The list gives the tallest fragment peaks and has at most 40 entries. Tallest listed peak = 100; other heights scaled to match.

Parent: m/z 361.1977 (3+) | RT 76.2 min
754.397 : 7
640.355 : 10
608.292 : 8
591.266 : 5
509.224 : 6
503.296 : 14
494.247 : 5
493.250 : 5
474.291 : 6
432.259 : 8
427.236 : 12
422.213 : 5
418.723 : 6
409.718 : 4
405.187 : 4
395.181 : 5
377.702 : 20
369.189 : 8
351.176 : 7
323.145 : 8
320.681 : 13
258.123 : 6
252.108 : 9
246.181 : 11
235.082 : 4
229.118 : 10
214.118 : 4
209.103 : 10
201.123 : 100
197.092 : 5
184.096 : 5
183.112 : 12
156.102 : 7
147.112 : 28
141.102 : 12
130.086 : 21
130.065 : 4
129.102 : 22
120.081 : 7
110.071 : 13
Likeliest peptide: DLVNHAWVK
Confidence: 99%
Mods: none
Bond coverage: 7 of 8
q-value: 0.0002
Residues the ladder does not order: D1-L2
Labelled peaks: immonium H = 110.071; y1-H2O+ = 129.102; y1-NH3+ = 130.086; y1+ = 147.112; a2+ = 201.123; int. HA = 209.103; int. VN = 214.118; b2+ = 229.118; y2+ = 246.181; int. NH = 252.108; int. AW = 258.123; y5++ = 320.681; int. NHA = 323.145; int. VNH = 351.176; y6-NH3++ = 369.189; y6++ = 377.702; int. HAW = 395.181; y7-NH3++ = 418.723; int. VNHA = 422.213; y7++ = 427.236; y3+ = 432.259; int. HAWV = 494.247; y4+ = 503.296; int. NHAW = 509.224; y5+ = 640.355; y6+ = 754.397

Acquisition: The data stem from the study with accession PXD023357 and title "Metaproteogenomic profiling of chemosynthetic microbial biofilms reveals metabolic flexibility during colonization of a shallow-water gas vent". Proteins extracted in Laemmli buffer with DTT, sonication, 95 °C, then urea; SDS-PAGE in-gel tryptic digest; label-free nanoLC-MS/MS on C18 with Q Exactive HF, data-dependent top-20 HCD; X!Tandem search against metagenomes. Proteins were proteolysed with trypsin.